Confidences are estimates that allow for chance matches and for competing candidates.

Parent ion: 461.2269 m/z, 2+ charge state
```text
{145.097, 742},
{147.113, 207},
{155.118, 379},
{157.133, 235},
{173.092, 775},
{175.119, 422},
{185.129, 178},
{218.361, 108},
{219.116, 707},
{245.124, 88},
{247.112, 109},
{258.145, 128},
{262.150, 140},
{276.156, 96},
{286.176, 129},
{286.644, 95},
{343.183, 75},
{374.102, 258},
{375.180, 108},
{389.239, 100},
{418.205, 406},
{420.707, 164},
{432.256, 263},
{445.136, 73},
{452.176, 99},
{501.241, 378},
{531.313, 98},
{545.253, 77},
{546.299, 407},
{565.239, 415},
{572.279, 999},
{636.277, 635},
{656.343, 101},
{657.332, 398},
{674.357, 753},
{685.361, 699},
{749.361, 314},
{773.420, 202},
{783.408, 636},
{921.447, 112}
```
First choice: TALAM[Oxidation]GADR
Match confidence: 99%
PTMs: oxidation on M5
Theoretical neutral mass: 920.4386 Da
Error: +0.7 ppm
Cleavages seen: 5 of 8
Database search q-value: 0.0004
Protein match: Electron transfer flavoprotein subunit beta (ETFB, P38117)
Position in protein: 77-85
Neutral mass: 920.439 Da
Explained peaks: {"175.119": "y1", "418.205": "y4", "565.239": "y5", "636.277": "y6", "749.361": "y7", "375.180": "y7++", "173.092": "b2", "286.176": "b3", "501.241": "y5-CH4SO", "572.279": "y6-CH4SO", "685.361": "y7-CH4SO", "343.183": "y7-CH4SO++", "145.097": "a2", "921.447": "prec"}

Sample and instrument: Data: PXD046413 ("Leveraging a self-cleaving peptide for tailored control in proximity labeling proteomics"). Organism: Homo sapiens. Experimental condition: material: cells; extract: streptavidin pull-down of biotinylated proteins. enzyme=trypsin. Instrument | Q Exactive HF. These are deconvoluted peaks, so an ion of higher charge, the precursor included, can appear at its 1+ m/z.